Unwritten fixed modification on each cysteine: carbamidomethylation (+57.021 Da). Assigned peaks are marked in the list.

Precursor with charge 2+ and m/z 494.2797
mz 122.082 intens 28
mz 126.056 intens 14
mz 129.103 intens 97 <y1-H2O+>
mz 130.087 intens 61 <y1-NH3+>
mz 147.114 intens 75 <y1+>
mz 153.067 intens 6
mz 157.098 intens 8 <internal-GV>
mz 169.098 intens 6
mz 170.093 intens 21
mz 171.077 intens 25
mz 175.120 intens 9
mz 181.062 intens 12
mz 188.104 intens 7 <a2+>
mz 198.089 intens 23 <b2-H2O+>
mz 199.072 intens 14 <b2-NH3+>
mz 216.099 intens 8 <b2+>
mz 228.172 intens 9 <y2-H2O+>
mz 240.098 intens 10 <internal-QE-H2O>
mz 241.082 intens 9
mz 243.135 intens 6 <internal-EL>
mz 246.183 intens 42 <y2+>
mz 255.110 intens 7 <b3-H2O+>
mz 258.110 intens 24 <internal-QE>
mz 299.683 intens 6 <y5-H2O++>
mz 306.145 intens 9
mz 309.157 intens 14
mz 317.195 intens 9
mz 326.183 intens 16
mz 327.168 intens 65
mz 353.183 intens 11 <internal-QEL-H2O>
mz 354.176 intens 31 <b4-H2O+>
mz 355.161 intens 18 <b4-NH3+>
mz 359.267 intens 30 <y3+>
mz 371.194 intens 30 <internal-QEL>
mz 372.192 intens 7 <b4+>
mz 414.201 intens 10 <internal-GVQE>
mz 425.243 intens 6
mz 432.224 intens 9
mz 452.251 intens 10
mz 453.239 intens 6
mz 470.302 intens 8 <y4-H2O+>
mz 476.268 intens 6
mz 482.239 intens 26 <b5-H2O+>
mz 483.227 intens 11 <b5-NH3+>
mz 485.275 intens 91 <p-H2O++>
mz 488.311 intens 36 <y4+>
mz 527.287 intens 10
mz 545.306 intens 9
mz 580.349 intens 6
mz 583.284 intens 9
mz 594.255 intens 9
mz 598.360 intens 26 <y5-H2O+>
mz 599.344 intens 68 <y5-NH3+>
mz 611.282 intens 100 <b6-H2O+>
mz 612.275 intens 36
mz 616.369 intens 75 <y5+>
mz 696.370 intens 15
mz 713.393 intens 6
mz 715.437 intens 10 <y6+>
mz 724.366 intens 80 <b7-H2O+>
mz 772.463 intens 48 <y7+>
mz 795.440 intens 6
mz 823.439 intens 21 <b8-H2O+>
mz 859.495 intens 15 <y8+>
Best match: QSGVQELVK [99%]
PTMs: none; Molecular formula: C42H74N12O15; Calculated mass: 986.5397 Da; Error: +5.2 ppm; Share of listed intensity explained: 75%; Protein match: Armadillo repeat-containing protein 6 (ARMC6, Q6NXE6); Residues the ladder does not order: none

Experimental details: The sample derives from Homo sapiens. Fragmented using HCD.